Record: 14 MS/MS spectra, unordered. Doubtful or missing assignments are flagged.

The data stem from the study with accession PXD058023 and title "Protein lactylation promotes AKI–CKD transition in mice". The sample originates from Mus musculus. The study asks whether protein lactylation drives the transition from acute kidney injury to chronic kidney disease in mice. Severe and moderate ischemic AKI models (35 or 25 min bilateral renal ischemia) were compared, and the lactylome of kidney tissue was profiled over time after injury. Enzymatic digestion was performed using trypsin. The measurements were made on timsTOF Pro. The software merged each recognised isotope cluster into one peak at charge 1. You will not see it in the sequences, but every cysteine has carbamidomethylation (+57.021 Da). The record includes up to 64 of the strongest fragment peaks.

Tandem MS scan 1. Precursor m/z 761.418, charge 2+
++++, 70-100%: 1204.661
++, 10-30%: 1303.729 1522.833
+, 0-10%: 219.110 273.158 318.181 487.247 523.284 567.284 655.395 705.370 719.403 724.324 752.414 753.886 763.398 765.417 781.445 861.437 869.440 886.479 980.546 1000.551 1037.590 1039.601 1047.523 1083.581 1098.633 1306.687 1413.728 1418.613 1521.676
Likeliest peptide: AFVPQK[hydroxyisobutyryl]EIVYNK
Conf.: 0.90
Source protein: Proteasome activator complex subunit 4 (Psme4, Q5SSW2); Position in protein: 25-36
Fragment matches: 1204.661 is y9, 1303.729 is y10, 765.417 is y6, 318.181 is b3, 781.445 is int. PQK[hydroxyisobutyryl]EIV, 219.110 is b2, 523.284 is y4, 886.479 is b7, 1098.633 is b9, 752.414 is precursor-H2O++, 869.440 is b7-NH3

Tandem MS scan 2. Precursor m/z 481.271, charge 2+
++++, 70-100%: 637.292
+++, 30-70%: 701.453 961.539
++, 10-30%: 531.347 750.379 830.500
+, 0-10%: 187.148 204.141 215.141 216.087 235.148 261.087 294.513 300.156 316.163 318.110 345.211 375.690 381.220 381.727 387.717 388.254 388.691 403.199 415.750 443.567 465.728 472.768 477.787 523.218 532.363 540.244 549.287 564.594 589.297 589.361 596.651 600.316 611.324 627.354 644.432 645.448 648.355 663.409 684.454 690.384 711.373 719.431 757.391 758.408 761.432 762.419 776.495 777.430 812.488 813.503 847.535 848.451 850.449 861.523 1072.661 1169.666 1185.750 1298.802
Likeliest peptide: MEGIGLK[hydroxyisobutyryl]K
Conf.: 0.65
Other possibilities: MEGIGLKK[hydroxyisobutyryl] 0.25
The peaks do not settle the modification site.
Source protein: PRA1 family protein 3 (Arl6ip5, Q8R5J9); Position in protein: 152-159
Fragment matches (top candidate): 701.453 is y6, 961.539 is precursor, 830.500 is y7, 531.347 is y4, 644.432 is y5, 318.110 is b3, 261.087 is b2, 812.488 is y7-H2O, 415.750 is y7++, 300.156 is int. EGI

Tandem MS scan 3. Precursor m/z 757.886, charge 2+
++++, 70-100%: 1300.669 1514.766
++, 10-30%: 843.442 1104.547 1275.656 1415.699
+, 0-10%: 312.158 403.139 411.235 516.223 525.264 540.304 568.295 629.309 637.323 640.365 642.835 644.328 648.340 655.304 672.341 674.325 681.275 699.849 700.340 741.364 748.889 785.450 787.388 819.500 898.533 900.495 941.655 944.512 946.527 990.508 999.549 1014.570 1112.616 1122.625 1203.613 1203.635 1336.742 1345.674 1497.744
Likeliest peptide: VDPVNFK[hydroxyisobutyryl]LLSHC
Conf.: 0.90
Fragment matches: 1300.669 is y10, 1514.766 is precursor, 1104.547 is y8, 843.442 is y6, 1415.699 is y11, 990.508 is y7, 629.309 is y5, 403.139 is y3, 516.223 is y4, 525.264 is b5, 1336.742 is b11, 312.158 is b3, 785.450 is int. PVNFK[hydroxyisobutyryl]L, 1112.616 is b9, 655.304 is b6-NH3, 699.849 is y11-NH3++, 999.549 is b8, 1203.613 is y9, 672.341 is b6, 748.889 is precursor-H2O++

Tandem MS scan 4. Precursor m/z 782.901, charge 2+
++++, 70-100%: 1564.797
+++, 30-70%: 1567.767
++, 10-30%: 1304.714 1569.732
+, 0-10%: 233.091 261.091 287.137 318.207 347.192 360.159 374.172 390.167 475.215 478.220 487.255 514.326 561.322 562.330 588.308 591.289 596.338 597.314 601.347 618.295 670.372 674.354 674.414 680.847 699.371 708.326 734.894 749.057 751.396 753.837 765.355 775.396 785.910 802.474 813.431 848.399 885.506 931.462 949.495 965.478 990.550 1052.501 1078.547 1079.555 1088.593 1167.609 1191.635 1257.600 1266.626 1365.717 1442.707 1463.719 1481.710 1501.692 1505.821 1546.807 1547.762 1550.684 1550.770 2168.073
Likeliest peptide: MEILEM[Oxidation]QLK[hydroxyisobutyryl]EAK
Conf.: 0.40
Fragment matches: 1564.797 is precursor, 1304.714 is y10, 374.172 is b3, 1191.635 is y9, 949.495 is y7, 1079.555 is y8 13C, 561.322 is y4, 261.091 is b2, 1078.547 is y8, 674.414 is y5, 487.255 is b4, 802.474 is y6, 347.192 is y3, 885.506 is y7-CH4SO, 233.091 is a2

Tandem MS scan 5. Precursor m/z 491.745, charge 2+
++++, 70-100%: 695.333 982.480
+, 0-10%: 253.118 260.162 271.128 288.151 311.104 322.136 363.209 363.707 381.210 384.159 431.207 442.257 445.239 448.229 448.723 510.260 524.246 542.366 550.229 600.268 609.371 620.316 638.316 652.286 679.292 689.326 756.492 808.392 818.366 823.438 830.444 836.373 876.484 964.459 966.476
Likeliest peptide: SK[Lactyl]GQESFK
Conf.: 0.75
Fragment matches: 982.480 is precursor, 695.333 is y6, 288.151 is b2, 818.366 is b7-H2O, 836.373 is b7, 448.229 is y7++, 260.162 is a2, 638.316 is y5, 510.260 is y4, 271.128 is b2-NH3, 620.316 is y5-H2O, 381.210 is y3, 363.209 is y3-H2O

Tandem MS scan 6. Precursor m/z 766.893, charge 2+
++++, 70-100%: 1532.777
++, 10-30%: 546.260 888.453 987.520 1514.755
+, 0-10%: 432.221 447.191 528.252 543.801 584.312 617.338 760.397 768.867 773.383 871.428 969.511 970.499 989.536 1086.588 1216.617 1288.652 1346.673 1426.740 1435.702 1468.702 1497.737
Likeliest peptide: VSMEVVQK[hydroxyisobutyryl]NQER
Conf.: 0.85
Source protein: Quinone oxidoreductase-like protein 1 (Cryzl1, Q921W4); Position in protein: 330-341
Fragment matches: 1532.777 is precursor, 888.453 is y6, 987.520 is b8, 546.260 is b5, 760.397 is y5, 1346.673 is y10, 1086.588 is y8, 447.191 is b4, 773.383 is b7, 528.252 is b5-H2O, 432.221 is y3, 871.428 is y6-NH3, 969.511 is b8-H2O, 970.499 is b8-NH3, 543.801 is y8++

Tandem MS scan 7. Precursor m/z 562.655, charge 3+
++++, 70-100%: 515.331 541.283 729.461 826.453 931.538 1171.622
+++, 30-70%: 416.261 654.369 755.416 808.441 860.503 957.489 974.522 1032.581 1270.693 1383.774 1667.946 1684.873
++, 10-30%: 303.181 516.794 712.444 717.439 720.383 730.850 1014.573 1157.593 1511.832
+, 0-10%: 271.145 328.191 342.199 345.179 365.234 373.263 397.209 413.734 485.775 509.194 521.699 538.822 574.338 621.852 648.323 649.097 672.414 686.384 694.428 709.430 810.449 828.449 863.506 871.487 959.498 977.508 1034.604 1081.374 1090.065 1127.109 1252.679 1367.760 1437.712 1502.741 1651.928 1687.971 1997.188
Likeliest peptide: RQQQLTAMK[hydroxyisobutyryl]VIQR
Conf.: 0.45
Other possibilities: RQQQLTAMK[hydroxyisobutyryl]VLQR 0.45
Mass alone cannot separate the I and L versions.
Fragment matches (top candidate): 1171.622 is b9, 729.461 is y5, 515.331 is y4, 826.453 is b7, 931.538 is y7, 541.283 is b4, 808.441 is b7-H2O, 860.503 is y6, 755.416 is b6, 416.261 is y3, 654.369 is b5, 1032.581 is y8, 957.489 is b8, 1383.774 is b11, 1270.693 is b10, 303.181 is y2, 1511.832 is b12, 516.794 is y8++, 1014.573 is y8-H2O, 1252.679 is b10-H2O, 271.145 is b4++, 413.734 is b7++, 365.234 is y5++

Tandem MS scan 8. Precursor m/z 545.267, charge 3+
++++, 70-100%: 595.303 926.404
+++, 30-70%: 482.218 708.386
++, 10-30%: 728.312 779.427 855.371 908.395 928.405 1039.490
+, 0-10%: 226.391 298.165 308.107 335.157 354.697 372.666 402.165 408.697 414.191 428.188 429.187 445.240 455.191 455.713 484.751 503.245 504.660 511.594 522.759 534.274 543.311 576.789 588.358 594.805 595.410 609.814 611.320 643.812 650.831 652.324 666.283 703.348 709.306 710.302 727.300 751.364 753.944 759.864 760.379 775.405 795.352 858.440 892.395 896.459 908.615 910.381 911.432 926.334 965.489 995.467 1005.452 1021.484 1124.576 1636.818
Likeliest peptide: EHK[hydroxyisobutyryl]MDQAIIFCR
Conf.: 0.40
Fragment matches: 595.303 is y4, 926.404 is b7, 708.386 is y5, 482.218 is y3, 908.395 is b7-H2O, 1039.490 is b8, 855.371 is b6, 779.427 is y6, 576.789 is b9++, 534.274 is int. IIFC, 428.188 is b6++, 503.245 is y8-NH3++, 354.697 is y5++, 455.191 is b7-NH3++, 308.107 is int. FC, 1021.484 is b8-H2O

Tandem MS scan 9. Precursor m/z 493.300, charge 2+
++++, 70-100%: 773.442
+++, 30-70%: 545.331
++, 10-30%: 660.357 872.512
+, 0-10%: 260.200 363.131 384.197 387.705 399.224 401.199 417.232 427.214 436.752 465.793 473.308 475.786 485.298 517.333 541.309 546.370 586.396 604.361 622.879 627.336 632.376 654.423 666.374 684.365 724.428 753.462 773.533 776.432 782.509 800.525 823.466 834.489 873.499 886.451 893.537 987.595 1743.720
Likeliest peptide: LVLDPKSK[hydroxyisobutyryl]
Conf.: 0.65
Other possibilities: LVLDPK[hydroxyisobutyryl]SK 0.25
The peaks do not settle the modification site.
Source protein: Osteopontin (Spp1, P10923); Position in protein: 265-272
Fragment matches (top candidate): 773.442 is y6, 545.331 is y4, 660.357 is y5, 872.512 is y7

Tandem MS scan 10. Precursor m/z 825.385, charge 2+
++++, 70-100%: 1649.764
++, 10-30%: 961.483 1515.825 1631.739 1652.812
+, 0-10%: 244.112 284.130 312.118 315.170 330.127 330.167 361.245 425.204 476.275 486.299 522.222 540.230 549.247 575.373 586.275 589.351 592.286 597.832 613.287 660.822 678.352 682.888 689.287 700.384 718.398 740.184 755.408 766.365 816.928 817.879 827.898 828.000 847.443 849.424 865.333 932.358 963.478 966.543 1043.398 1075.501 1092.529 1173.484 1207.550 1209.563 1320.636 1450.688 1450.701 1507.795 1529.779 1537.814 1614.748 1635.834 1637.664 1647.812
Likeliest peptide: EAELDMNEELDK[hydroxyisobutyryl]K
Conf.: 0.90
Source protein: Platelet-activating factor acetylhydrolase IB subunit beta (Pafah1b1, P63005); Position in protein: 34-46
Fragment matches: 1649.764 is precursor, 961.483 is y7, 540.230 is b5-H2O, 1207.550 is y9, 847.443 is y6, 1092.529 is y8, 1320.636 is y10, 330.127 is b3, 476.275 is y3, 718.398 is y5, 361.245 is y2, 1075.501 is y8-NH3, 660.822 is y10++, 425.204 is b4-H2O, 932.358 is b8, 312.118 is b3-H2O, 589.351 is y4, 700.384 is y5-H2O, 689.287 is b6, 1043.398 is b9-H2O

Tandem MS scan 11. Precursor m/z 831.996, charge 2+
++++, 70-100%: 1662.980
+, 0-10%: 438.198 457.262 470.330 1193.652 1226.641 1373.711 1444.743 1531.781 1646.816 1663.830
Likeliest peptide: K[hydroxyisobutyryl]GQYIFKEIPLLK
Conf.: 0.30
Other possibilities: KGQYIFK[hydroxyisobutyryl]EIPLLK 0.10
The peaks do not settle the modification site.
Fragment matches (top candidate): 1662.980 is precursor, 470.330 is y4, 1193.652 is b9

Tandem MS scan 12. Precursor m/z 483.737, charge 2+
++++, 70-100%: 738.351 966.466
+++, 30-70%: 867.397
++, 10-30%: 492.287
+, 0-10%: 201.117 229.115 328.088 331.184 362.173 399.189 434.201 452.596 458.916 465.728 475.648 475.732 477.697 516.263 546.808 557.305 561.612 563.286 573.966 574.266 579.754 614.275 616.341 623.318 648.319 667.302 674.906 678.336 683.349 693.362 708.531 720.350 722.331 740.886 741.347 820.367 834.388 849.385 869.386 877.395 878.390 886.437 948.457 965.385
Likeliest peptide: VEDMMK[hydroxyisobutyryl]K
Conf.: 0.85
Other possibilities: VEDMMKK[hydroxyisobutyryl] 0.05
The peaks do not settle the modification site.
Source protein: Elongation factor 2 (Eef2, P58252); Position in protein: 253-259
Fragment matches (top candidate): 966.466 is precursor, 738.351 is y5, 867.397 is y6, 492.287 is y3, 849.385 is y6-H2O, 434.201 is y6++, 720.350 is y5-H2O, 623.318 is y4, 229.115 is b2, 820.367 is b6

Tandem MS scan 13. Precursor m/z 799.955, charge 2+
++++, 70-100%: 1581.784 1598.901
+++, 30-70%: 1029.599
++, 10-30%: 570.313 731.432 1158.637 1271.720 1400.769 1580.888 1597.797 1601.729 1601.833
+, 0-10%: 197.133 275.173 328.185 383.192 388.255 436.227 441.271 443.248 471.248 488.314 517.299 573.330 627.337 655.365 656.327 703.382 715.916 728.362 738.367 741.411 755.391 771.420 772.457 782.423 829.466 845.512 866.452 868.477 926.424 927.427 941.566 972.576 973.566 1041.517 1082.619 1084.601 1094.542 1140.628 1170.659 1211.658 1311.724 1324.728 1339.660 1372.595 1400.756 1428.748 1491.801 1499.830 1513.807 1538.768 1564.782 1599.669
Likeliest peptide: VVELEGQLK[hydroxyisobutyryl]ELGAK
Conf.: 0.90
Source protein: Uveal autoantigen with coiled-coil domains and ankyrin repeats (Uaca, Q8CGB3); Position in protein: 614-627
Fragment matches: 1598.901 is precursor, 1029.599 is y9, 1400.769 is y12, 1158.637 is y10, 731.432 is y6, 570.313 is b5, 1271.720 is y11, 755.391 is b7, 517.299 is y5, 388.255 is y4, 868.477 is b8, 1082.619 is b9, 972.576 is y8, 1499.830 is y13, 328.185 is b3, 275.173 is y3, 441.271 is b4, 1211.658 is b10, 627.337 is b6, 741.411 is y13-H2O++, 1324.728 is b11, 471.248 is int. VELE, 1140.628 is y10-H2O, 738.367 is b7-NH3

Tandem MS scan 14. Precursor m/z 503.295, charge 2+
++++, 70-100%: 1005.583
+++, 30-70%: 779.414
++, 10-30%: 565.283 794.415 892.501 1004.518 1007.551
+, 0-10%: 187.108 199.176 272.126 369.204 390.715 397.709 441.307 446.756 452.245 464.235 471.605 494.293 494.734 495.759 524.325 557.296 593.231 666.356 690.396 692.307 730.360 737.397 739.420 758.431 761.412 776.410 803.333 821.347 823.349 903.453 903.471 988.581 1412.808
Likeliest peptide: LLK[hydroxyisobutyryl]TSETK
Conf.: 0.90
Source protein: Mitochondrial disaggregase (Clpb, Q60649); Position in protein: 284-291
Fragment matches: 1005.583 is precursor, 779.414 is y6, 892.501 is y7, 565.283 is y5, 441.307 is b3, 446.756 is y7++, 761.412 is y6-H2O, 464.235 is y4, 758.431 is b6, 494.293 is precursor-H2O++